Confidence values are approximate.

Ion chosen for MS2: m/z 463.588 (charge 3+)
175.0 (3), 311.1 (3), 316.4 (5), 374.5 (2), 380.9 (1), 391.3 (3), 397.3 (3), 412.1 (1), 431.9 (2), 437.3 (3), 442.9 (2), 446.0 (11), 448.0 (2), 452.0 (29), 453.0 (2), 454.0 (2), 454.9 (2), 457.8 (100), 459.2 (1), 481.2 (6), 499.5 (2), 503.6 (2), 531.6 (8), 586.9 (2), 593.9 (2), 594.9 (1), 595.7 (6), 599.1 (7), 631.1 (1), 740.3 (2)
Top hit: QAQTSIEKEAKR [0.99]
Modified residues: none
Chemical formula: C57H101N19O21
Theoretical neutral mass: 1387.7419 Da
Intensity explained: 63%
Protein match: Small ribosomal subunit protein uS2 (rpsB, A0A2A5TA28)
Species: Eubacterium maltosivorans
Observed mass: 1387.742 Da
Interpreted peaks:
mz,ion
316.4,y5²⁺
437.3,y7²⁺
457.8,precursor-H2O³⁺
481.2,y8²⁺
503.6,y4
531.6,y9²⁺
595.7,y10²⁺
599.1,b11-H2O²⁺

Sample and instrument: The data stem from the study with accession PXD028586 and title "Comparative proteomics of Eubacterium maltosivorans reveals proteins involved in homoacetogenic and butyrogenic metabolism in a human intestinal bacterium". The sample under study is from Eubacterium maltosivorans. Sample details: material: cells; time: late exponential phase. The protein sample was treated with trypsin for digestion. Data were collected with CID fragmentation on LTQ Orbitrap. Fragment m/z values are accurate only to about 0.5.